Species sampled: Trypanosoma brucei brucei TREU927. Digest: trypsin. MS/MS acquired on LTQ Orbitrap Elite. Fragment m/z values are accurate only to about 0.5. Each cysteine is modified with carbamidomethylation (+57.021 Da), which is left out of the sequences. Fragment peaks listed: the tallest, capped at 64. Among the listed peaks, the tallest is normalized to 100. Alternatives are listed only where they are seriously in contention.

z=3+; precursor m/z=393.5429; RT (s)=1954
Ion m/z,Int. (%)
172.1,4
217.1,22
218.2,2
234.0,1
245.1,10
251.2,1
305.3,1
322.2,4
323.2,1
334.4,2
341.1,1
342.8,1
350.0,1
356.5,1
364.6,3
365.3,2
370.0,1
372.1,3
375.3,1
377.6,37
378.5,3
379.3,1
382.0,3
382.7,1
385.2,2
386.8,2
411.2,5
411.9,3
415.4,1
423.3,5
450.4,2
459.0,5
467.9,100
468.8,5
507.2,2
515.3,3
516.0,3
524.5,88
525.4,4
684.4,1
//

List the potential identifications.
  MLIHNFTFR 0.99

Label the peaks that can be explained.
217.1 a2
245.1 b2
322.2 y2
411.2 y6 2+
423.3 y3
467.9 y7 2+
515.3 y8-H2O 2+
524.5 y8 2+

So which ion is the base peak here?
The peak at m/z 467.9 is the ion y7 2+, which here means the last 7 residues (IHNFTFR), charge 2+.

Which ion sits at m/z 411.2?
Identity of m/z 411.2: y6 2+ - the last 6 residues (HNFTFR), charge 2+.

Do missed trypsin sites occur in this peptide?
None present.